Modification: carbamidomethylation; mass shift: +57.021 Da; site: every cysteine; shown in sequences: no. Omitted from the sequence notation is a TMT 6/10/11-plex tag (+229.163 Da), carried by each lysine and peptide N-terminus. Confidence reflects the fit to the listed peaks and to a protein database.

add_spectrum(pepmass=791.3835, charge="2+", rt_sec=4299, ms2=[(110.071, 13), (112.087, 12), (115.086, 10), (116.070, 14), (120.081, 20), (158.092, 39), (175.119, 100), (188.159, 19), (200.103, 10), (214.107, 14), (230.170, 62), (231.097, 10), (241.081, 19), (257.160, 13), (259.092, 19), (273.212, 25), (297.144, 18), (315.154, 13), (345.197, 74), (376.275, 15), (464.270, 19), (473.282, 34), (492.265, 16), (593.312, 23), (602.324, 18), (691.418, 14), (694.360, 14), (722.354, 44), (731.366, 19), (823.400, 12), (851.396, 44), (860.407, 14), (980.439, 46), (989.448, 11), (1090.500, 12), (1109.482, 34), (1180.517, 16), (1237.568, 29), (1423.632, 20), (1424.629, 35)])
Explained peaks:
175.119,y1
473.282,y4
602.324,y5
731.366,y6
860.407,y7
989.448,y8
1090.500,y9
1237.568,y10
345.197,b1
492.265,b2
593.312,b3
722.354,b4
851.396,b5
980.439,b6
1109.482,b7
1180.517,b8
158.092,y1-NH3
257.160,y2-NH3
464.270,a2
694.360,a4
823.400,a5
200.103,int. AQ
231.097,int. TE
241.081,int. EE-H2O
259.092,int. EE
112.087,R-NH3 immonium
120.081,F immonium
230.170,whole tag
ID: DFTEEEEAQVR
Confidence: very high, 99%
Elemental formula: C64[13C]4H105N16[15N]O26
Calculated mass: 1580.7521 Da
Cleavages seen: 9 of 10
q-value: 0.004
Protein: S-phase kinase-associated protein 1 (SKP1, P63208)
Location: 144-154
Protein's organism: Homo sapiens
Precursor neutral mass: 1580.752 Da
Peptide ends: one end was not made by the enzyme

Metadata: The specimen is from Homo sapiens. Sample details: strain: KKU-100; material: biliary tract cancer cells; extract: whole proteome. Protein cleavage by trypsin. The mass spectrometer was Q Exactive.